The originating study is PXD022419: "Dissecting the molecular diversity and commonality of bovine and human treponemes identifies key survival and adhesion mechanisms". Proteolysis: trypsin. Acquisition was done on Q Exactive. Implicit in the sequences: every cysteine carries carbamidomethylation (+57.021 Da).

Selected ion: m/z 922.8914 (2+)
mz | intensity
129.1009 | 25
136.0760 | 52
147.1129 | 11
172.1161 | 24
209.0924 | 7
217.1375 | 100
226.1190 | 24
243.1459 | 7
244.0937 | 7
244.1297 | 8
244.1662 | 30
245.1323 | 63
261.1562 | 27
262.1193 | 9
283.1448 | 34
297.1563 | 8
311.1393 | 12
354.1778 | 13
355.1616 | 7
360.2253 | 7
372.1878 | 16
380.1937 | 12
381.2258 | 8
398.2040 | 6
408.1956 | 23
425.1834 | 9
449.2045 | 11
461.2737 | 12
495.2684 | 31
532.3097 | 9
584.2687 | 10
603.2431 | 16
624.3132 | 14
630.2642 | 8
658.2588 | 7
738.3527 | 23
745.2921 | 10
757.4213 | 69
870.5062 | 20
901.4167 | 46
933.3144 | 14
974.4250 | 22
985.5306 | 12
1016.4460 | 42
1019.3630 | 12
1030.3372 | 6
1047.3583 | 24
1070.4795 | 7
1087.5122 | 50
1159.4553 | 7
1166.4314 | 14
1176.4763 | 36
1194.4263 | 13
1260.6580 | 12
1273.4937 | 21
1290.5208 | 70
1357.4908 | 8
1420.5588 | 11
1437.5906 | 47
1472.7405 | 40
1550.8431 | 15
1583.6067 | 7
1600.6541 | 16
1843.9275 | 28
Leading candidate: MIYFNCDYNEGGHPK (near certain)
PTMs: only the fixed ones | Chemical formula: C81H113N21O25S2 | Calculated monoisotopic mass: 1843.7658 Da | Precursor mass error: +1.3 ppm | Bond coverage: 12 of 14 | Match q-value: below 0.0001 | Protein match: Aminotransferase class V-fold PLP-dependent enzyme (FUT82_07715, A0A0B7GV82) | Position in protein: 1-15 | Order not shown by the fragments: M1-I2
Assigned peaks:
  217.1375 a2
  1290.5208 y11
  245.1323 b2
  136.0760 imm Y
  1437.5906 y12
  901.4167 y8
  1016.4460 y9
  1176.4763 y10
  283.1448 int. YF-CO
  495.2684 y5
  244.1662 y2
  129.1009 y1-H2O
  408.1956 b3
  738.3527 y7
  1273.4937 y11-NH3
  1600.6541 y13
  624.3132 y6
  311.1393 int. YF
  147.1129 y1
  1420.5588 y12-NH3
  262.1193 int. FN
  425.1834 int. YFN
  381.2258 y3
  244.0937 int. NE
  1583.6067 b13-H2O
  1159.4553 y10-NH3